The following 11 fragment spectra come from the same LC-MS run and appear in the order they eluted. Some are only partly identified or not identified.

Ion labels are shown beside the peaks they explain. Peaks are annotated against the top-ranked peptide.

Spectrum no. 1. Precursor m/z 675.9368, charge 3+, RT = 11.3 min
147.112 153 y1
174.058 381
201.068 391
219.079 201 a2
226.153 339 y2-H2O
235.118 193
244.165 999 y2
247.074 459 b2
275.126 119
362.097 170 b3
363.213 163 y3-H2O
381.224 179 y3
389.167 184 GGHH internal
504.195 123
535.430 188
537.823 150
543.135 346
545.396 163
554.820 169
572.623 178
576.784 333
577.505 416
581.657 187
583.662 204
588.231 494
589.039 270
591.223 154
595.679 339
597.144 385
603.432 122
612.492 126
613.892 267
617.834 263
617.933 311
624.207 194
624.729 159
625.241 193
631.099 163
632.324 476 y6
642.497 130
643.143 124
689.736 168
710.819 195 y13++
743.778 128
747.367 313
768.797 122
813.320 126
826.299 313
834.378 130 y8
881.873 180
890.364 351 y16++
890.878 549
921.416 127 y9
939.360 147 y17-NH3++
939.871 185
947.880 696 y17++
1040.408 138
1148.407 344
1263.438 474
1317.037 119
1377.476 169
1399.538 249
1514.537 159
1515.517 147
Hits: {"MDDEDDRNNSSDGGHHPK": 0.99}
Modifications: none; Monoisotopic mass: 2024.7879 Da; Residues the ladder does not order: E4-D5, D6-N9, S11-D12, G13-H15

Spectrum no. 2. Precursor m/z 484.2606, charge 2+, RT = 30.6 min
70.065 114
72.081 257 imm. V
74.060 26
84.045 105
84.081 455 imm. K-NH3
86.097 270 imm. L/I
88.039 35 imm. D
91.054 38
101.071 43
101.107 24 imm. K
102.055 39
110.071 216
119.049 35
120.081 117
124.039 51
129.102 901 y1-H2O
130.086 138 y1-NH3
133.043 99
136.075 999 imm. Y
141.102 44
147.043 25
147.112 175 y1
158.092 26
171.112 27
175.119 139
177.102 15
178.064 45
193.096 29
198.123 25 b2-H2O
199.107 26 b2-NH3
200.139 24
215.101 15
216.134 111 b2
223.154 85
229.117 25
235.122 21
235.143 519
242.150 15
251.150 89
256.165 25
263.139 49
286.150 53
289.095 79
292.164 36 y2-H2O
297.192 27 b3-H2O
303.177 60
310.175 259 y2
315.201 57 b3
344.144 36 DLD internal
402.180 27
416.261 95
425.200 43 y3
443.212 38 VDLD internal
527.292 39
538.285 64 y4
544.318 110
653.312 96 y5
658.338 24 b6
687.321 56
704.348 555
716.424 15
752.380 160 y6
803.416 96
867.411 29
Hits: {"SKVDLDYK": 0.40, "SKVDLYDK": 0.30}

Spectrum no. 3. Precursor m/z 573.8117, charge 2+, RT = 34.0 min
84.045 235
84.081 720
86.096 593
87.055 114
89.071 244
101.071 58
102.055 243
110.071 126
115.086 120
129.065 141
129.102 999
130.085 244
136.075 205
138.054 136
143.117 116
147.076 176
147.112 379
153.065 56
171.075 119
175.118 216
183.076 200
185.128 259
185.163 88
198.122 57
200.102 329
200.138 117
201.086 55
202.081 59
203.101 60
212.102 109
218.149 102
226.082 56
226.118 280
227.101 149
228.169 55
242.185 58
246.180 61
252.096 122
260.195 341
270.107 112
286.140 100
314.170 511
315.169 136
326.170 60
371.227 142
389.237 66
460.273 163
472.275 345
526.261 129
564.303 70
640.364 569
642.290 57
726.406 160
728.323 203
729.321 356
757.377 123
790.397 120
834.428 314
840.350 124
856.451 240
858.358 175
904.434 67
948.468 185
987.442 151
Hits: no reliable match

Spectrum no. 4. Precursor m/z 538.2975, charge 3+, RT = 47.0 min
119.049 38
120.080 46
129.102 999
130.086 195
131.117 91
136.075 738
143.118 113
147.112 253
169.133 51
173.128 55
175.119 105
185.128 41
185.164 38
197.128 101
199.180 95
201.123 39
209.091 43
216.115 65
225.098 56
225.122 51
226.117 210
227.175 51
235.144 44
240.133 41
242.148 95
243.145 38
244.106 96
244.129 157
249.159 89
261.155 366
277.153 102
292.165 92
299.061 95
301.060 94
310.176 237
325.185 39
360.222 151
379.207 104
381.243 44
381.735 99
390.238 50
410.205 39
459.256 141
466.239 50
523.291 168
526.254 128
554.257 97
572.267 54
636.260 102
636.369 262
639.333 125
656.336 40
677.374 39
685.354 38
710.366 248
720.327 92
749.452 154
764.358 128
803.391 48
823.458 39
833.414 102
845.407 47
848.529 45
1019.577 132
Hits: no reliable match

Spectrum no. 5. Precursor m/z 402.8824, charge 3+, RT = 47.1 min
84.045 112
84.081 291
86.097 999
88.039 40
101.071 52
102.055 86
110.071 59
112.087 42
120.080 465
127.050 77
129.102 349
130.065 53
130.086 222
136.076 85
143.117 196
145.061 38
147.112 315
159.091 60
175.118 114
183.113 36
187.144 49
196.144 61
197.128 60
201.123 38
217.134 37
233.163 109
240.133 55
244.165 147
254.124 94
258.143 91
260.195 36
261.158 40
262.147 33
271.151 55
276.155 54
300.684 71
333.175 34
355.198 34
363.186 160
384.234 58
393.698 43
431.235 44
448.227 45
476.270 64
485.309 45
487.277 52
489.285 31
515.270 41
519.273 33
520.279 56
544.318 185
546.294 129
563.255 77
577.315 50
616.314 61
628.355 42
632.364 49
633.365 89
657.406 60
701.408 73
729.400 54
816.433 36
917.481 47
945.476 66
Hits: unassigned

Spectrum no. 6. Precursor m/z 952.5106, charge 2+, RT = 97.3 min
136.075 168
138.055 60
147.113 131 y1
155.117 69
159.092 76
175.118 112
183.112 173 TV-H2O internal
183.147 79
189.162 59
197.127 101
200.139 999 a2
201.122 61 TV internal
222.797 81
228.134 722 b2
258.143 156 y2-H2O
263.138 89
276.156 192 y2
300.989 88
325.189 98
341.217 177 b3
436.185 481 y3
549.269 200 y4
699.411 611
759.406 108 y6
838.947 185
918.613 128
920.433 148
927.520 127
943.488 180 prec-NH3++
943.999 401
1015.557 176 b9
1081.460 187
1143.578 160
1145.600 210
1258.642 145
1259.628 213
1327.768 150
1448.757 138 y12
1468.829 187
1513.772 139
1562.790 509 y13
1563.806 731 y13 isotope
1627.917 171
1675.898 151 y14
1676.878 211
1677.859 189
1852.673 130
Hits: {"NILNGTVFREPILC[+57.0215]EK picked at isotope +1": 0.90}
Modifications: carbamidomethylation on C14; Monoisotopic mass: 1902.0033 Da; Residues the ladder does not order: N1-I2, G5-R9, P11-I12

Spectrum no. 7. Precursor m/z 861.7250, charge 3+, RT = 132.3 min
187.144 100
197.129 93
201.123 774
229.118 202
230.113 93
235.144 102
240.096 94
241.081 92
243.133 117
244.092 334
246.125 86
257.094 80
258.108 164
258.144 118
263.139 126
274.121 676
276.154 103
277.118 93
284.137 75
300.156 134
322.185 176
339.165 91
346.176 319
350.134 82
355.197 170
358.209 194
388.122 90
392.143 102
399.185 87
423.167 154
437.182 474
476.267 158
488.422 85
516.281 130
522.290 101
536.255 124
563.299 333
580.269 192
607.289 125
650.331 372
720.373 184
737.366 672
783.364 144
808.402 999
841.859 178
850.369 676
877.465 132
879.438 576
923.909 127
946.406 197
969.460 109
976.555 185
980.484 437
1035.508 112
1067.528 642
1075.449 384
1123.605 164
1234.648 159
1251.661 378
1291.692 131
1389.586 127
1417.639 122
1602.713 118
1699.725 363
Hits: no peptide assigned
Several fragments fit a peptide of similar m/z: LC[+57.0215]YVALDFEQEM[+15.9949]STAASSSSLEK, 3+, precursor 861.40. Ions: b2 (274.121), y2 (276.154), b3 (437.182), b4 (536.255), y5 (563.299), b5 (607.289), y6 (650.331), b6 (720.373), y7 (737.366), y8 (808.402), y9 (879.438), y10 (980.484), y11 (1067.528)

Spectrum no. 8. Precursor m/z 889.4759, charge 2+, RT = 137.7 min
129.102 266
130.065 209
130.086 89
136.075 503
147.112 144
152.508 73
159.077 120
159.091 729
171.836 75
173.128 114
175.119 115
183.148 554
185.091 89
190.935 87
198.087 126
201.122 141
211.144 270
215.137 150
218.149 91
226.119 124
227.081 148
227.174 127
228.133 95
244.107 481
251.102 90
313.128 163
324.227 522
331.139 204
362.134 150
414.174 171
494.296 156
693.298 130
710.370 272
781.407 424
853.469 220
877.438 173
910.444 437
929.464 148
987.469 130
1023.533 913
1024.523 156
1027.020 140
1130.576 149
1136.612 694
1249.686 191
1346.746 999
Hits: not identified

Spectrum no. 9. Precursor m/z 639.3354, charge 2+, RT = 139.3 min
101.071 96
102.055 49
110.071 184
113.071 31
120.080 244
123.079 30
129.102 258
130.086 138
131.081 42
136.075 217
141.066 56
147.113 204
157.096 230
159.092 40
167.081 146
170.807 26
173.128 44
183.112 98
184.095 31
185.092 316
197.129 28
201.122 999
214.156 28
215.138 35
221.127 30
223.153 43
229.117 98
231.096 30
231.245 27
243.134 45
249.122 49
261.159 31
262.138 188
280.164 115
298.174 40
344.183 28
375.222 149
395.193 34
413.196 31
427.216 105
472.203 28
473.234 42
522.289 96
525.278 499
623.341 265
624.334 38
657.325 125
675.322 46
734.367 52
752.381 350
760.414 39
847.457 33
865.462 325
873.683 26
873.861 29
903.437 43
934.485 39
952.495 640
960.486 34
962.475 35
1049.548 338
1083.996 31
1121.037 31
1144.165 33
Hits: unknown

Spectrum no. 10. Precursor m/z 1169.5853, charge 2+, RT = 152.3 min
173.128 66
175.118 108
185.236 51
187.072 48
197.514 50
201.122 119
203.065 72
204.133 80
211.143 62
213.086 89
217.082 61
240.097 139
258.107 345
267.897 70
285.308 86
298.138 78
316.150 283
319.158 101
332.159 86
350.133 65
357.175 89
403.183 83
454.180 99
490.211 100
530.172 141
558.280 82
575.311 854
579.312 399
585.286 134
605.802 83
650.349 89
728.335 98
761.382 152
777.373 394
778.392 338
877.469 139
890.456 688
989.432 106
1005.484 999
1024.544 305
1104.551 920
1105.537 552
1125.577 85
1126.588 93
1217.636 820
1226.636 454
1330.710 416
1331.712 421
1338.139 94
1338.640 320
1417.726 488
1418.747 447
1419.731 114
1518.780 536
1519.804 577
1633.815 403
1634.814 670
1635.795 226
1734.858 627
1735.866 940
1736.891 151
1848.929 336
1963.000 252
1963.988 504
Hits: not identified

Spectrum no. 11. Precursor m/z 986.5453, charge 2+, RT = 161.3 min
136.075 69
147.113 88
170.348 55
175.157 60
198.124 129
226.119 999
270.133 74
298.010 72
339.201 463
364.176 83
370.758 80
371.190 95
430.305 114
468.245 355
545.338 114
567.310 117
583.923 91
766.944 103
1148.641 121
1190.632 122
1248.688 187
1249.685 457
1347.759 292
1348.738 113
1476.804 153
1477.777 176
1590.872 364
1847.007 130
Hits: none found

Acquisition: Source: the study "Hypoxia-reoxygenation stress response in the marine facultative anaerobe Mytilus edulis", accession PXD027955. Species of origin: Mytilus edulis. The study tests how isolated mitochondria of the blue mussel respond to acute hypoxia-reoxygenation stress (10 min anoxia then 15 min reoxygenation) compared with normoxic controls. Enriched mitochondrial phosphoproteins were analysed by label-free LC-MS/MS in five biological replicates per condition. Sample details: material: digestive gland mitochondria; extract: phosphoprotein enrichment; treatment: hypoxia-reoxygenation (10 min anoxia, 15 min reoxygenation). Proteolytic enzyme: trypsin. Tandem mass spectra were obtained on Q Exactive.